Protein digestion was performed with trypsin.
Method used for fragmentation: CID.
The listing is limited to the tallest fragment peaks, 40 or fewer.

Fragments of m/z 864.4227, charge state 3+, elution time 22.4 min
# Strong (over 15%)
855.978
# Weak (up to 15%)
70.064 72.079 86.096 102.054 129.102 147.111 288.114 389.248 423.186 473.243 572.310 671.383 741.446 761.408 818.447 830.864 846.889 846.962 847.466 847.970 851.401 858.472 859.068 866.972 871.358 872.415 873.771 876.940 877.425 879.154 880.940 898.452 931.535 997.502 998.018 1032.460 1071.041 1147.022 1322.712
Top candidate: ADTYFDNYRVGATGEIFVVNSPR (prob. 0.90)
PTMs: none; Precursor error: +0.4 ppm; Explained intensity: 22%; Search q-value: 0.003
Fragment annotation: Imm-P at 70.064, Imm-V at 72.079, Imm-L/I at 86.096, Imm-E at 102.054, b3 at 288.114, y4 at 473.243, y5 at 572.310, y6 at 671.383, y7 at 818.447, b15^2+ at 830.864, y8 at 931.535, y18^2+ at 997.502, y19^2+ at 1071.041